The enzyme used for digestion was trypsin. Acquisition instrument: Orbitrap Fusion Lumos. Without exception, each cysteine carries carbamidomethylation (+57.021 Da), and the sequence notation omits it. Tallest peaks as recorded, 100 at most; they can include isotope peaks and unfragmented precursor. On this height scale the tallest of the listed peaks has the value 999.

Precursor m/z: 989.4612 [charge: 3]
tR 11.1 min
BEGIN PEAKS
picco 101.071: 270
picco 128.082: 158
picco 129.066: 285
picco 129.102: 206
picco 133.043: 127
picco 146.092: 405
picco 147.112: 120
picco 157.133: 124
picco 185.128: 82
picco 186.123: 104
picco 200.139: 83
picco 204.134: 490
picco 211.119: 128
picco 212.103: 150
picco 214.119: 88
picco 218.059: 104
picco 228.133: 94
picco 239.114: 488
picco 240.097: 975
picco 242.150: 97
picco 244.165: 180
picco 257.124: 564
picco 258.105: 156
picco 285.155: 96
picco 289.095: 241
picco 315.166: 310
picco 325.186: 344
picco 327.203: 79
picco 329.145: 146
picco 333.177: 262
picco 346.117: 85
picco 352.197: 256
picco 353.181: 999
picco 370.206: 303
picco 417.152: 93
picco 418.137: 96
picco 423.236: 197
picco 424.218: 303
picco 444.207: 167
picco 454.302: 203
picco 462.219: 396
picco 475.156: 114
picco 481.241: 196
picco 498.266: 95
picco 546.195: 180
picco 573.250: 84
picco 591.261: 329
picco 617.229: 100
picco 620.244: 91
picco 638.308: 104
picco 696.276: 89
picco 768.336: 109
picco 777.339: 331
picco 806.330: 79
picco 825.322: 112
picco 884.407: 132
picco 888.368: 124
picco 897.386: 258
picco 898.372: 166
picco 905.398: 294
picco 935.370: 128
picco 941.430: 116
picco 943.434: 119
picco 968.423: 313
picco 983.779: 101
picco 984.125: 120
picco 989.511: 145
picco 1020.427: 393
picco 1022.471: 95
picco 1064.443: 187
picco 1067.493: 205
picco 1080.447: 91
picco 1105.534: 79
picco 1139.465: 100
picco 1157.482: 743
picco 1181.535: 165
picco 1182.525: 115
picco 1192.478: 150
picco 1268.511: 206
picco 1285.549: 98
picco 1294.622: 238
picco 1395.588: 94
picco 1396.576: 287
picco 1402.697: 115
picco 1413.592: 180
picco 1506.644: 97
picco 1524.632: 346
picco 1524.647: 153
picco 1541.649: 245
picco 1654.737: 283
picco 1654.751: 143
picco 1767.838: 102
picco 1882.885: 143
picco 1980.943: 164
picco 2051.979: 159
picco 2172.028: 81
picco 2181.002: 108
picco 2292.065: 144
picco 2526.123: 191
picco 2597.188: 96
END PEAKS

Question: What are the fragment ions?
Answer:
| m/z | ion |
|---|---|
| 147.11 | y1 |
| 204.13 | y2 |
| 333.18 | y3 |
| 462.22 | y4 |
| 591.26 | y5 |
| 777.34 | y6 |
| 905.40 | y7 |
| 1020.43 | y8 |
| 1157.48 | y9 |
| 1285.55 | y10 |
| 1413.59 | y11 |
| 1541.65 | y12 |
| 1654.75 | y13 |
| 1767.84 | y14 |
| 884.41 | y14++ |
| 941.43 | y15++ |
| 1980.94 | y16 |
| 2051.98 | y17 |
| 2181.00 | y18 |
| 2526.12 | y21 |
| 2597.19 | y22 |
| 257.12 | b2 |
| 370.21 | b3 |
| 498.27 | b5 |
| 129.10 | y1-H2O |
| 186.12 | y2-H2O |
| 315.17 | y3-H2O |
| 444.21 | y4-H2O |
| 573.25 | y5-H2O |
| 888.37 | y7-NH3 |
| 1139.47 | y9-H2O |
| 1268.51 | y10-NH3 |
| 1395.59 | y11-H2O |
| 1396.58 | y11-NH3 |
| 1524.63 | y12-NH3 |
| 2292.07 | y19-NH3 |
| 239.11 | b2-H2O |
| 240.10 | b2-NH3 |
| 352.20 | b3-H2O |
| 353.18 | b3-NH3 |
| 423.24 | b4-H2O |
| 424.22 | b4-NH3 |
| 481.24 | b5-NH3 |
| 768.34 | b7-H2O |
| 897.39 | b8-H2O |
| 898.37 | b8-NH3 |
| 968.42 | b9-H2O |
| 1067.49 | b10-H2O |
| 1181.54 | b11-H2O |
| 1294.62 | b12-H2O |
| 1022.47 | b18-H2O++ |
| 2172.03 | b19-H2O |
| 101.07 | a1 |
| 983.78 | p-NH3+++ |
| 129.07 | int. AG |
| 157.13 | int. LA-CO |
| 185.13 | int. LA |
| 200.14 | int. NL-CO |
| 214.12 | int. VN |
| 218.06 | int. GC |
| 228.13 | int. NL |
| 242.15 | int. QL |
| 285.16 | int. AVN |
| 289.10 | int. CQ |
| 327.20 | int. VNL |
| 329.15 | int. QEA |
| 346.12 | int. GCQ |
| 417.15 | int. AGCQ |
| 418.14 | int. CQE |
| 475.16 | int. GCQE |
| 133.04 | imm C(cam) |

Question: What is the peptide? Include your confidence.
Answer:
1. QQLAGCQEAVNLLQQQHDQWEEEGK (99%)

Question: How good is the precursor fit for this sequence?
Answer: The m/z should be 989.4614 in theory, so the error is -0.2 ppm.